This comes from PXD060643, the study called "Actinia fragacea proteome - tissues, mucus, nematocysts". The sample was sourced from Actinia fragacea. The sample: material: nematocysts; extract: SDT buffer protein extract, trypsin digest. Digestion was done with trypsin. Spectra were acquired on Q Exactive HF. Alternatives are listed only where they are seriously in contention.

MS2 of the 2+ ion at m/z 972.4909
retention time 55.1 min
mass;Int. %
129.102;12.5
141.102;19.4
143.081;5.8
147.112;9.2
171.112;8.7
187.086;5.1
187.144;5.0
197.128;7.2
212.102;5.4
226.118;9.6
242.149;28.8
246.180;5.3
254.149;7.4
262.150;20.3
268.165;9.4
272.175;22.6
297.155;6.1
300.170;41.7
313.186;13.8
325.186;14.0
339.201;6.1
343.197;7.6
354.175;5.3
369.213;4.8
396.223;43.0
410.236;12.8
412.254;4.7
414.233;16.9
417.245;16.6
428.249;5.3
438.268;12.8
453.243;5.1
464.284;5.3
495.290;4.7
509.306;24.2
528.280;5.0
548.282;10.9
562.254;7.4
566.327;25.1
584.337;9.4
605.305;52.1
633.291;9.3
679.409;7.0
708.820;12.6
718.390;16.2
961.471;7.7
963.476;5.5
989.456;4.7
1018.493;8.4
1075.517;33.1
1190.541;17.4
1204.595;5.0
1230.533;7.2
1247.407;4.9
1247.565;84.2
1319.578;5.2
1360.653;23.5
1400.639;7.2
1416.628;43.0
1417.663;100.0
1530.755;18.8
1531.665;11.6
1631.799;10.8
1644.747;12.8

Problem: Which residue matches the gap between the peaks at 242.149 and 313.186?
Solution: The separation is 71.037, consistent with alanine (A) at residue mass 71.037.

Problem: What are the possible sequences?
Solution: AAVATIGIGDGGNEIGMGNVK
Confidence in the match: fairly high

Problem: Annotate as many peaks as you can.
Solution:
  1417.663 y15
  1247.565 y13
  605.305 y6
  396.223 b5-H2O
  1075.517 y11
  242.149 b3
  566.327 b7-H2O
  509.306 b6-H2O
  1360.653 y14
  1530.755 y16
  1190.541 y12
  414.233 b5
  417.245 y4
  718.390 y7
  313.186 b4
  129.102 y1-H2O
  548.282 y5
  1631.799 y17
  584.337 b7
  147.112 y1
  171.112 internal AV
  1018.493 y10
  961.471 y9
  343.197 y3-NH3
  1230.533 y13-NH3
  1400.639 y15-NH3
  679.409 b8-H2O
  143.081 b2
  246.180 y2

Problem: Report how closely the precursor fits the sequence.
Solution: The mass error is -5.6 ppm, as the calculated m/z is 972.4964.

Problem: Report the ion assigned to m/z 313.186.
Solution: m/z 313.186: b4, the first 4 residues (AAVA), charge 1+.

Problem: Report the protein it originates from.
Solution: D-glutamate cyclase, mitochondrial-like (LOC116306892, A0A6P8J4G5, Actinia tenebrosa), residues 493 to 513.